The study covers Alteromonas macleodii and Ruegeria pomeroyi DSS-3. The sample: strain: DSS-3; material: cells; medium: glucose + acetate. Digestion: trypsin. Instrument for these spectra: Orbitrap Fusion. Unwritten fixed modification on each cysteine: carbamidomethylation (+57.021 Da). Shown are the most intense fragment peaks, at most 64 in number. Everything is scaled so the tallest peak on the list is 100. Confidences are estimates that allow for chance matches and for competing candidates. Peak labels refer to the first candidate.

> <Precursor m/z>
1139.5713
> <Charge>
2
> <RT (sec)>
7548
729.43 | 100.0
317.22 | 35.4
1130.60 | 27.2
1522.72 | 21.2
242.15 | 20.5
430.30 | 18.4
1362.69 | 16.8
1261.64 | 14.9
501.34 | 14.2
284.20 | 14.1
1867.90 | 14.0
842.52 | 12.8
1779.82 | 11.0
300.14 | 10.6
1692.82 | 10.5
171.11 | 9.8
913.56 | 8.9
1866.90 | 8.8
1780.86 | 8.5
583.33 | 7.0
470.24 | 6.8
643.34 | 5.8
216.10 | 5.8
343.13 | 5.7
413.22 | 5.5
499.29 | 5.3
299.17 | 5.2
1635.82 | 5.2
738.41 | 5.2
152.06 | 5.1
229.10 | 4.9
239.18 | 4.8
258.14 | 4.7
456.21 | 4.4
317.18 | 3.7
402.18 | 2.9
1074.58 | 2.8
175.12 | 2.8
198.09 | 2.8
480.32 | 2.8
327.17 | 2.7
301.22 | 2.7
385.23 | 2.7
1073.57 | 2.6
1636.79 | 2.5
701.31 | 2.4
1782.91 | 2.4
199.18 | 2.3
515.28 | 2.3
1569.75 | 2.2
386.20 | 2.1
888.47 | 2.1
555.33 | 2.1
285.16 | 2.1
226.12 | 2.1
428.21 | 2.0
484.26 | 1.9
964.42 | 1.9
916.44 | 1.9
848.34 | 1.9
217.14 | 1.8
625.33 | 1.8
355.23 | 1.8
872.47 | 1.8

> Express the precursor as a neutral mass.
2277.128 Da, where the mass equals 2 times (m/z − 1.00728).

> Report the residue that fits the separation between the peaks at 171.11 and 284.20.
Subtraction gives 113.09, which matches the residue mass of leucine or isoleucine (L/I) (113.08).

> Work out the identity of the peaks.
729.43	y7
317.22	y3
1130.60	y11
1522.72	y14
242.15	int IQ
430.30	y4
1362.69	y13
1261.64	y12
501.34	y5
284.20	b3
1867.90	y18 isotope
842.52	y8
300.14	int PMA
1692.82	y16
171.11	b2
913.56	y9
1866.90	y18
583.33	int PMAIGL
470.24	int PMAIG
643.34	b7
216.10	int QS
413.22	int ALPM
499.29	b5
1635.82	y15
738.41	b8-H2O
229.10	int PM
258.14	int SGL
402.18	int GCAL
1074.58	y10 isotope
198.09	int QS-H2O
1073.57	y10
625.33	b7-H2O
355.23	int LIQ

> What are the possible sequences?
#1 GLIQSSGLCTMGCALPMAIGLK | secure

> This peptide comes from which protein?
Acetolactate synthase, catabolic, putative (SPO2885, Q5LPG3, Ruegeria pomeroyi), residues 401 to 422.

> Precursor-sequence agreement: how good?
Using the theoretical m/z of 1139.5749, one obtains an error of -3.2 ppm.